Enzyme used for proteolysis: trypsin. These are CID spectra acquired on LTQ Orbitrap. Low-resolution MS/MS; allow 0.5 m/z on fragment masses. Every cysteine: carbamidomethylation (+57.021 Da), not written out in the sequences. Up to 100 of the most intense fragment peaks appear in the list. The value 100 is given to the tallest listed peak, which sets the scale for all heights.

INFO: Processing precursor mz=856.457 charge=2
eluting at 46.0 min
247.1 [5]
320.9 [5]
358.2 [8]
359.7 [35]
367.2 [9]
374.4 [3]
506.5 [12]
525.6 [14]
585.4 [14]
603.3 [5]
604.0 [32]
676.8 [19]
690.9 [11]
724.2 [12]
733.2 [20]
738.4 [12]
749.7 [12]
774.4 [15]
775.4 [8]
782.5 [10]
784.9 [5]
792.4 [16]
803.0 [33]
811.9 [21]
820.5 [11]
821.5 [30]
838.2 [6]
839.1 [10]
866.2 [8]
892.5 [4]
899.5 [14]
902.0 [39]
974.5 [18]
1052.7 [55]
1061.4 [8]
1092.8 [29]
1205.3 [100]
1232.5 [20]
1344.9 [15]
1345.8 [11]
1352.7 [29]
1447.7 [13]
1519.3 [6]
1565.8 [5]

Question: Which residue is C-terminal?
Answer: Lysine, i.e. K.

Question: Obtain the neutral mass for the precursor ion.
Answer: A neutral mass of 1710.899 Da follows from (m/z − 1.00728) × 2.

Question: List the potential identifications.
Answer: VFIFPEIQSGNIGYK
Match confidence: 0.99

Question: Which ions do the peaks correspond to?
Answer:
y11: 1205.3
b5: 604.0
y12: 1352.7
b11: 1232.5
b6: 733.2
y12++: 676.8
b8: 974.5
y13-H2O: 1447.7
y7: 738.4
y13-H2O++: 724.2
y3: 367.2
y8: 866.2
b9: 1061.4
b14: 1565.8
b2: 247.1
y11++: 603.3

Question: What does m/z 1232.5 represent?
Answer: Assignment for m/z 1232.5: b11, i.e. the first 11 residues (VFIFPEIQSGN), charge 1+.